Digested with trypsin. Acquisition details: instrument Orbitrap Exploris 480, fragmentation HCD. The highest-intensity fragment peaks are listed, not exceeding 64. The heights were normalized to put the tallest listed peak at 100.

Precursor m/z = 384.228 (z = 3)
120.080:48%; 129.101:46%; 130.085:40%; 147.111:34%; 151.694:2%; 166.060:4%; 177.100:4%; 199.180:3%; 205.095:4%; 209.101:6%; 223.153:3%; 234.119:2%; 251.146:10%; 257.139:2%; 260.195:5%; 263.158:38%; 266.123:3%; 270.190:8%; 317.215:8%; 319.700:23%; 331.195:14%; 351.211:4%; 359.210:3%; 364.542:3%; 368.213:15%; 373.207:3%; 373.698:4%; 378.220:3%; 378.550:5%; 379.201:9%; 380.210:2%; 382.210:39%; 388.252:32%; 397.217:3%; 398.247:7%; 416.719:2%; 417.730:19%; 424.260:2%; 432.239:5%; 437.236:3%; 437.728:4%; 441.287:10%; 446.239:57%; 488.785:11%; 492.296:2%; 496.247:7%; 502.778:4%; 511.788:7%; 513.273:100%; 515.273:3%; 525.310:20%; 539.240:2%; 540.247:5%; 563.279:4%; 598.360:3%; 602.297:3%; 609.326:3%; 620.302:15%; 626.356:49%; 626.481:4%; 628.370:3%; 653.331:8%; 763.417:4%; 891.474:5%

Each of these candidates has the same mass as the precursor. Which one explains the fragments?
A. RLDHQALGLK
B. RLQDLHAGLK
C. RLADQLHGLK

The answer is B.

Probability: 0.99
Peaks accounted for:
y1-H2O 129.101
y1-NH3 130.085
y1 147.111
int. HA 209.101
int. LH-CO 223.153
int. LH 251.146
b4++ 257.139
y2 260.195
y5++ 263.158
int. HAG 266.123
b2 270.190
y3 317.215
y6++ 319.700
b6-H2O++ 373.207
b6-NH3++ 373.698
p-H2O+++ 378.220
p-NH3+++ 378.550
b6++ 382.210
y4 388.252
b3 398.247
b7++ 417.730
y8-H2O++ 432.239
b8-H2O++ 437.236
b8-NH3++ 437.728
b8++ 446.239
b4-NH3 496.247
b9++ 502.778
b4 513.273
y5 525.310
a5 598.360
b5-NH3 609.326
b5 626.356
b6 763.417
b8 891.474